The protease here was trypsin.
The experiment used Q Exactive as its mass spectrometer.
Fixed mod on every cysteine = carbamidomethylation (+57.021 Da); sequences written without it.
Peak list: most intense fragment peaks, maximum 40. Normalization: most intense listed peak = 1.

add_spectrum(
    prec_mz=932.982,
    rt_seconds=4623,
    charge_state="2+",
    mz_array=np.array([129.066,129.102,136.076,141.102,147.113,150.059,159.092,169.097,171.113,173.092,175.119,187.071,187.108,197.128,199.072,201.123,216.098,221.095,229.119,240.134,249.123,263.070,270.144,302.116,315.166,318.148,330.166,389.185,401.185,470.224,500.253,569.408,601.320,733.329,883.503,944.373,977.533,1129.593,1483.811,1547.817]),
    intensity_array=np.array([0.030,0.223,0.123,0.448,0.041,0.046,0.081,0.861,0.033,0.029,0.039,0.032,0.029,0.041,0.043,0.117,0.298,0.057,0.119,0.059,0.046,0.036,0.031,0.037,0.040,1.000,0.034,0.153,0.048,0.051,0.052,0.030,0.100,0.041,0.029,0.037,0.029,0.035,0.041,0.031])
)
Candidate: VETGTLKPGM[+15.9949]VVTFAPAM [70%]; alternatively VETGTLKP[+15.9949]GMVVTFAPAM [30%]
These differ only in where the modification sits.
Observed mass: 1863.949 Da
Ions assigned, assuming the first: 150.059 = y1+; 201.123 = a2+; 221.095 = y2+; 229.119 = b2+; 240.134 = internal APA; 302.116 = internal PGM[+15.9949]; 318.148 = y3+; 330.166 = b3+; 389.185 = y4+; 401.185 = internal PGM[+15.9949]V; 470.224 = b5-H2O+; 500.253 = internal PGM[+15.9949]VV; 601.320 = b6+; 1129.593 = b11+; 1483.811 = b15-CH4SO+; 1547.817 = b15+